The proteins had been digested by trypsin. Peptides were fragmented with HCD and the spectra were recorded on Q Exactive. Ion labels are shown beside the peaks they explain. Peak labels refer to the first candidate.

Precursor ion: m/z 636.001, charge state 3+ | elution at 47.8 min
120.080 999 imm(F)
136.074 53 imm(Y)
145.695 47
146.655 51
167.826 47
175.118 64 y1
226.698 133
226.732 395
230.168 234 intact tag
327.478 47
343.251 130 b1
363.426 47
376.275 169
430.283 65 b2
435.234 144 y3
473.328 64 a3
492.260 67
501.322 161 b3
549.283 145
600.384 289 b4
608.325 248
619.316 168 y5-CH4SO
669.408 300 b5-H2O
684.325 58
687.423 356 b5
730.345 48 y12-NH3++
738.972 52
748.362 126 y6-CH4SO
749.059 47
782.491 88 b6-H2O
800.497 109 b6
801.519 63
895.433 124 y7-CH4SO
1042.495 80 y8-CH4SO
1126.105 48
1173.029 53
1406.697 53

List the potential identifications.
[+229.1629]-ISAVSIFFETM[+15.9949]PYR
Reliability: 99%
Could also be: n/a

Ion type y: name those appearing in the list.
y1 and y3.

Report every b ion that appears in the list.
b1, b2, b3, b4, b5 and b6.

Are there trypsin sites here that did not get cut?
Count: 0.

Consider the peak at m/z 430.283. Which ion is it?
The ion at m/z 430.283 is b2, corresponding to the first 2 residues (IS), charge 1+.